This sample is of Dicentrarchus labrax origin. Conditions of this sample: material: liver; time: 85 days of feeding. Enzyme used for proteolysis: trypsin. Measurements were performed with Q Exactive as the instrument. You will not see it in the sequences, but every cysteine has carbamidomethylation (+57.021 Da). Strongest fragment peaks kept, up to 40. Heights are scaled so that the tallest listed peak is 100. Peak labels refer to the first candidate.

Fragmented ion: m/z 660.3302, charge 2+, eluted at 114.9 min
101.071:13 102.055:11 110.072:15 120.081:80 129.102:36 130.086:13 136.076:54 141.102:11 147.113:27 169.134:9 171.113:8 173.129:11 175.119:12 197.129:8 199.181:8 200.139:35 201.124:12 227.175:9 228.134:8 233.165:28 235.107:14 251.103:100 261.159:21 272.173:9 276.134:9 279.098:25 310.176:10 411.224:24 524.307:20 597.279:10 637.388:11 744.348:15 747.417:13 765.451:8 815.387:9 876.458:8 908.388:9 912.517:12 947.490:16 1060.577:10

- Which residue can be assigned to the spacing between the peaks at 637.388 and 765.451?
  The two peaks differ by 128.063; this matches glutamine (Q), residue mass 128.059.

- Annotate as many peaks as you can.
  147.113 y1; 310.176 y2; 411.224 y3; 524.307 y4; 637.388 y5; 765.451 y6; 912.517 y7; 279.098 b2; 129.102 y1-H2O; 130.086 y1-NH3; 251.103 a2; 199.181 int IL-CO; 227.175 int IL; 276.134 int FQ; 101.071 imm. Q; 102.055 imm. E; 120.081 imm. F; 136.076 imm. Y

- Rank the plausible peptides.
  {"DYEFQILTYK": "high, 99%"}

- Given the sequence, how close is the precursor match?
  The calculated value is m/z 660.3295, and the resulting error is +1.0 ppm.

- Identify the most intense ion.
  The annotation at m/z 251.103 is a2, which stands for the first 2 residues (DY), charge 1+, minus CO.

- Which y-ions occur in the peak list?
  y1, y2, y3, y4, y5, y6 and y7.

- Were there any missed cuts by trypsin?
  None were missed.